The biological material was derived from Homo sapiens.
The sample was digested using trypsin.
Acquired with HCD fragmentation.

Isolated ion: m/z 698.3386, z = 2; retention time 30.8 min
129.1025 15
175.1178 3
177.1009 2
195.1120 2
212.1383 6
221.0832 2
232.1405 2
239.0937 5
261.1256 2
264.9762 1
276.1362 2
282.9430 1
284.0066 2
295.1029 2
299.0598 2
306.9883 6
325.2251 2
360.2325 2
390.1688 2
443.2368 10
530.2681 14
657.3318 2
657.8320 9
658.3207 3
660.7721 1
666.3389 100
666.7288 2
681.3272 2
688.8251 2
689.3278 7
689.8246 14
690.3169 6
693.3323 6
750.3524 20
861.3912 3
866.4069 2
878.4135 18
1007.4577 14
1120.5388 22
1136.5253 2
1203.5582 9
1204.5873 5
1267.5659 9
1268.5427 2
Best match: KM[Oxidation]LEQGYSPNGR [0.99]
PTMs: oxidation on M2
Elemental formula: C58H94N18O20S
Theoretical neutral mass: 1394.6612 Da
Mass error: +1.0 ppm
Protein match: Ankyrin repeat and SOCS box protein 7 (ASB7, Q9H672)
Species: Homo sapiens
Fragment matches:
129.1025 15 n/a
175.1178 3 y1
177.1009 2 n/a
195.1120 2 n/a
212.1383 6 b2-CH4SO
221.0832 2 n/a
232.1405 2 y2
239.0937 5 n/a
261.1256 2 int. M[Oxidation]L
264.9762 1 n/a
276.1362 2 b2
282.9430 1 n/a
284.0066 2 n/a
295.1029 2 n/a
299.0598 2 n/a
306.9883 6 n/a
325.2251 2 b3-CH4SO
360.2325 2 n/a
390.1688 2 int. M[Oxidation]LE
443.2368 10 y4
530.2681 14 y5
657.3318 2 n/a
657.8320 9 n/a
658.3207 3 n/a
660.7721 1 n/a
666.3389 100 prec-CH4SO++
666.7288 2 n/a
681.3272 2 n/a
688.8251 2 n/a
689.3278 7 prec-H2O++
689.8246 14 prec-NH3++
690.3169 6 n/a
693.3323 6 y6
750.3524 20 y7
861.3912 3 y8-NH3
866.4069 2 b7
878.4135 18 y8
1007.4577 14 y9
1120.5388 22 y10
1136.5253 2 n/a
1203.5582 9 n/a
1204.5873 5 n/a
1267.5659 9 y11
1268.5427 2 n/a